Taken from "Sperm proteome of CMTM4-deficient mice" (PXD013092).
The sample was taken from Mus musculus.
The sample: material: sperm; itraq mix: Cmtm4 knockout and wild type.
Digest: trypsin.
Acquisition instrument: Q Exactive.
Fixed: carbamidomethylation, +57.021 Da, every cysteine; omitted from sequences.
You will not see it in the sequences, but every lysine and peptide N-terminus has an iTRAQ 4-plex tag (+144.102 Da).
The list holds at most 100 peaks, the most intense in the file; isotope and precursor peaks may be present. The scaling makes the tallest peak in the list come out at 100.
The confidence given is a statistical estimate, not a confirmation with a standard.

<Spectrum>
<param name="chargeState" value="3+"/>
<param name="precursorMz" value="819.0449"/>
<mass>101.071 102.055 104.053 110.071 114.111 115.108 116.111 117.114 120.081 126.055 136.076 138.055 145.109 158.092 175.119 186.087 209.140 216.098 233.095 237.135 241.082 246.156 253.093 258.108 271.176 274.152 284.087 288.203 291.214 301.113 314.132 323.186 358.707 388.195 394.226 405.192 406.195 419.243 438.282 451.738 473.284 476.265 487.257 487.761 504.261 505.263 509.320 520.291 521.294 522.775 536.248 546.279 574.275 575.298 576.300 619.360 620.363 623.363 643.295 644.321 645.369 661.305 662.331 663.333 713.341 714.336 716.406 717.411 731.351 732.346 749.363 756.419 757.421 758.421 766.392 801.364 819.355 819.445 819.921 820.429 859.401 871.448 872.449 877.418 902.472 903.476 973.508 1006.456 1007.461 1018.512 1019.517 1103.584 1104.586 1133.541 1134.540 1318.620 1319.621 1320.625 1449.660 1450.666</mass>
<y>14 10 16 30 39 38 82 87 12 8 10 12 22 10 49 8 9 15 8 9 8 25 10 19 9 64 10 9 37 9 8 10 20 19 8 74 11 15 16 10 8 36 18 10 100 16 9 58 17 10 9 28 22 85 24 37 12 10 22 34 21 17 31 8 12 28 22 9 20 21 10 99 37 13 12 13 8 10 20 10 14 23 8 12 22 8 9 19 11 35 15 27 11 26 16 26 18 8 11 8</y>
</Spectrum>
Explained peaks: 175.119 [y1], 288.203 [y2], 419.243 [y3], 520.291 [y4], 619.360 [y5], 756.419 [y6], 871.448 [y7], 1018.512 [y8], 1133.541 [y9], 1318.620 [y11], 1449.660 [y12], 274.152 [b1], 405.192 [b2], 504.261 [b3], 575.298 [b4], 662.331 [b5], 749.363 [b6], 877.418 [b7], 1006.456 [b8], 158.092 [y1-NH3], 271.176 [y2-NH3], 644.321 [b5-H2O], 731.351 [b6-H2O], 246.156 [a1], 476.265 [a3], 186.087 [GQ internal], 209.140 [HV-CO internal], 216.098 [SQ internal], 233.095 [TM internal], 237.135 [HV internal], 253.093 [DH internal], 258.108 [QE internal], 301.113 [GQD internal], 101.071 [imm Q], 102.055 [imm E], 104.053 [imm M], 110.071 [imm H], 120.081 [imm F], 145.109 [whole tag], 114.111 [reporter], 115.108 [reporter], 116.111 [reporter], 117.114 [reporter], 406.195 [b2 isotope], 505.263 [b3 isotope], 521.294 [y4 isotope], 576.300 [b4 isotope], 620.363 [y5 isotope], 663.333 [b5 isotope], 757.421 [y6 isotope], 758.421 [y6 2nd isotope], 872.449 [y7 isotope], 1007.461 [b8 isotope], 1019.517 [y8 isotope], 1134.540 [y9 isotope], 1319.621 [y11 isotope], 1320.625 [y11 2nd isotope], 1450.666 [y12 isotope]
Peptide: EMVASSQEMGQDFDHVTMLR
Estimated probability: 99%
Calculated mass: 2454.1100 Da
Mass error: +1.2 ppm
Share of listed intensity explained: 72%
Backbone bonds with an ion: 18 of 19
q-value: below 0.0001
Taxon: Mus musculus
Neutral mass: 2454.113 Da
Order taken from the database: G10-Q11